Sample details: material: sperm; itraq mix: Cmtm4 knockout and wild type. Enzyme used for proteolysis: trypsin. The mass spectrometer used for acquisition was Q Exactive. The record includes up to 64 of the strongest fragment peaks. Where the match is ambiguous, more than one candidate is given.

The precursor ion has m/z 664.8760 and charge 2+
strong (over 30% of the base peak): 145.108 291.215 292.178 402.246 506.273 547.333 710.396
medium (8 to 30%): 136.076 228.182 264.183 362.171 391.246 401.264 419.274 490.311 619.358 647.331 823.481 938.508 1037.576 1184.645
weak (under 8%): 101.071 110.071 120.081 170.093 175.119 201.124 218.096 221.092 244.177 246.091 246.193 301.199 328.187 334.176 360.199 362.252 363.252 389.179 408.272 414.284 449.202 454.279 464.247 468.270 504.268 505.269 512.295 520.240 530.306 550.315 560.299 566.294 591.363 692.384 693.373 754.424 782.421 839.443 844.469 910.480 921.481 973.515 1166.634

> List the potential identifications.
[iTRAQ4plex]-FVDLYGAQK[iTRAQ4plex] 99%

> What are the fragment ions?
101.071,imm Q
120.081,imm F
136.076,imm Y
145.108,whole tag
221.092,int(YG)
264.183,a1
291.215,y1
292.178,b1
328.187,int(VDL)
334.176,int(LYG)
363.252,a2
391.246,b2
401.264,y2-H2O
402.246,y2-NH3
419.274,y2
449.202,int(DLYG)
490.311,y3
506.273,b3
530.306,y4-NH3
547.333,y4
591.363,a4
619.358,b4
693.373,y5-NH3
710.396,y5
754.424,a5
782.421,b5
823.481,y6
839.443,b6
910.480,b7
921.481,y7-NH3
938.508,y7
1037.576,y8

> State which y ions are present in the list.
y1, y2, y3, y4, y5, y6, y7 and y8.